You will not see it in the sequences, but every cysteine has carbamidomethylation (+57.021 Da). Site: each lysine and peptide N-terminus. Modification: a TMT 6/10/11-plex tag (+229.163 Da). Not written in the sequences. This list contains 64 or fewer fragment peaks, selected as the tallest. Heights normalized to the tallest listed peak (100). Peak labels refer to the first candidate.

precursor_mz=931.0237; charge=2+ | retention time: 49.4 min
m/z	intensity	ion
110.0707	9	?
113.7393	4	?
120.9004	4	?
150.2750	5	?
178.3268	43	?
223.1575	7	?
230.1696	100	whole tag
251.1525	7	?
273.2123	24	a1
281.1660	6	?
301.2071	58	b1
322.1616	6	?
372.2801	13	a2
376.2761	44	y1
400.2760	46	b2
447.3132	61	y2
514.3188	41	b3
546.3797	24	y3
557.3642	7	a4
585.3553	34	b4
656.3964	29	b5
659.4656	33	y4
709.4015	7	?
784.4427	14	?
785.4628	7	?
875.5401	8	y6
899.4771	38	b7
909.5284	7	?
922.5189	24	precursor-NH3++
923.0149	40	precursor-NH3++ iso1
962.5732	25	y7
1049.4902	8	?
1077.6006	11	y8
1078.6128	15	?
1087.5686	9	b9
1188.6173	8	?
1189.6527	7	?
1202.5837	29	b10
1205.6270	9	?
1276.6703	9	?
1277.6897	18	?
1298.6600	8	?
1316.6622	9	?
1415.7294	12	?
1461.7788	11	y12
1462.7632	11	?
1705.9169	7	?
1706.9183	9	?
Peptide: AVNAAQDSTDLVAK
Match confidence: 0.99
Molecular formula: C74[13C]8H139N19[15N]2O27
Calculated mass: 1860.0358 Da
Error: -1.6 ppm
Explained intensity: 74%
Cleavages seen: 13 of 13
Observed mass: 1860.033 Da
Specificity: one end was not made by the enzyme

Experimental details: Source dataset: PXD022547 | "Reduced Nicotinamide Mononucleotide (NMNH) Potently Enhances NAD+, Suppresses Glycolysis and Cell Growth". Sample from Homo sapiens. Experimental condition: material: cultured cells. Peptides were produced with trypsin as the protease. Instrument: Orbitrap Fusion Lumos; fragmentation: HCD.